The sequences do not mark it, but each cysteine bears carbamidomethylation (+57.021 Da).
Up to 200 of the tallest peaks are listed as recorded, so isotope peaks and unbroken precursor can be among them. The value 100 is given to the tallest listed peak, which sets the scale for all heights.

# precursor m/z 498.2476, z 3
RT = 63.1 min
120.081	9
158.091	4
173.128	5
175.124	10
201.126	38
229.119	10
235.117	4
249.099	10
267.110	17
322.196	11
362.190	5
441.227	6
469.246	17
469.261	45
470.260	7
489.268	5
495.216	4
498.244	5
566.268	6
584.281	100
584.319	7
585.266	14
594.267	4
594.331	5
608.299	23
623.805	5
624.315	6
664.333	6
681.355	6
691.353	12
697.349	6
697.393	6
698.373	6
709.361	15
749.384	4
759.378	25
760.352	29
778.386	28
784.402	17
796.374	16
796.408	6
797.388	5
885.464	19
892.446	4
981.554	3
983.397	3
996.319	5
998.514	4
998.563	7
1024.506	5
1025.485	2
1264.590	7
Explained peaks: y3 = 469.261, y4 = 584.281, y6 = 784.402, y7 = 885.464, y8 = 998.514, b2 = 229.119, b4 = 495.216, b5 = 608.299, b6 = 709.361, b7 = 796.374, b9 = 1024.506, y1-NH3 = 158.091, y4-H2O = 566.268, y10-H2O²⁺ = 623.805, y10-NH3²⁺ = 624.315, b6-H2O = 691.353, b7-H2O = 778.386, a2 = 201.126, a6 = 681.355, internal EH-H2O = 249.099, internal EH = 267.110, F immonium = 120.081, y3+i = 470.260
Candidate: DIEHLTSLDFFR - 0.99
PTMs: none
Elemental formula: C68H101N17O21
Calculated mass: 1491.7358 Da
Mass error: -9.9 ppm
Bond coverage: 7 of 11

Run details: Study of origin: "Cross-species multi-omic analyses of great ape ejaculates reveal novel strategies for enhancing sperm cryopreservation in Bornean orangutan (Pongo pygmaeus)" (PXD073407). The study's record names Pan troglodytes and Pongo pygmaeus. Digestion was done with trypsin. The instrument used was Orbitrap Fusion.